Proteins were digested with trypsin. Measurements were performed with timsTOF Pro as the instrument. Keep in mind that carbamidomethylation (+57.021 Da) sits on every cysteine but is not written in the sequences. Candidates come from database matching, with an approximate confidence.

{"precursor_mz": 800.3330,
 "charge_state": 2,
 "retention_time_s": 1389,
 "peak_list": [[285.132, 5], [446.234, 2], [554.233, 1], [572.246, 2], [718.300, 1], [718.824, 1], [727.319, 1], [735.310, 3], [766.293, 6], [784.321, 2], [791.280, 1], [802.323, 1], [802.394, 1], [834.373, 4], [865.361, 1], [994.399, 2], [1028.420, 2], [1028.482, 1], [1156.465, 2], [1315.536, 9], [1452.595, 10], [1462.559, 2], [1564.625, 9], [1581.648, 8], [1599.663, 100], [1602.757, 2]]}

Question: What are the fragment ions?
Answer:
b2 285.13
y4 446.23
b5-H2O 554.23
b5 572.25
b6 735.31
y6 766.29
b7 834.37
y7 865.36
b8 994.40
y8 1028.42
y11 1315.54
y12 1452.60
parent 1599.66

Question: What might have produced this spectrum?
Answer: FHGTEYVCCPSSR (99%)

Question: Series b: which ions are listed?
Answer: b2, b5, b6, b7 and b8.

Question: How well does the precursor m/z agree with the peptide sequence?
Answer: The theoretical value, m/z 800.3376, yields a relative error of -5.7 ppm.